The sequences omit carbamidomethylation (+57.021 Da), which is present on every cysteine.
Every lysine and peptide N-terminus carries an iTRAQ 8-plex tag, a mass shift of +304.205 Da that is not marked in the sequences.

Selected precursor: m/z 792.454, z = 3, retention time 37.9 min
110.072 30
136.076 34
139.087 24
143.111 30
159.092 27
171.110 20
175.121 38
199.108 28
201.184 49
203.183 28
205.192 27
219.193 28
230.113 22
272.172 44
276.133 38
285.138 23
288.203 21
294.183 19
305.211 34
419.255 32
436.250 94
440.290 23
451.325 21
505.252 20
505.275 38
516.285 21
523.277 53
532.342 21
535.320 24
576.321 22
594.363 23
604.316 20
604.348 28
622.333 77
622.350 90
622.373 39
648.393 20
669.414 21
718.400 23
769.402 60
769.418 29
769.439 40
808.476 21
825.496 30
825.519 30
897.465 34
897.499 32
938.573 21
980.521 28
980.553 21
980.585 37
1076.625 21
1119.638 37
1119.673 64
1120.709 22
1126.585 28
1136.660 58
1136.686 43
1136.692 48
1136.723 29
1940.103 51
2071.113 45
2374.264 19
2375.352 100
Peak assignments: 175.12 (y1), 272.17 (y2), 305.21 (cleaved tag), 436.25 (b1), 505.28 (b2-H2O), 523.28 (b2), 594.36 (a3), 604.35 (b3-H2O), 622.35 (b3), 669.41 (y6), 769.42 (b4), 808.48 (y8-NH3), 825.50 (y8), 897.47 (b5), 938.57 (y9), 980.52 (b6-H2O), 1119.67 (y11-NH3), 1126.59 (b7), 1136.69 (y11), 1940.10 (y18), 2375.35 (precursor)
Match: MSVFQTQLPTLGVGALRPR, firm
Chemical formula: C99[13C]7H179N30[15N]O28S
Explained intensity: 41%
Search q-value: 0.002
From protein: SEC24 homolog A, COPII coat complex component (SEC24A, A0ABI7ZL66)
Residues: 640-658
Taxon: Felis catus
Order taken from the database: T6-Q7, P9-T10, G12-V13, G14-R17

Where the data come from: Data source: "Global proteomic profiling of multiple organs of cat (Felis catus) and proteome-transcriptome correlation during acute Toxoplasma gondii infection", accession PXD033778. Source species: Felis catus. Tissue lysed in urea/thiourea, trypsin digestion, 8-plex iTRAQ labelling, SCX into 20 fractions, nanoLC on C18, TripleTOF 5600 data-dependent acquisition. Conditions of this sample: time: 7 days post-infection. Protease used: trypsin. Note that the instrument was TripleTOF 5600.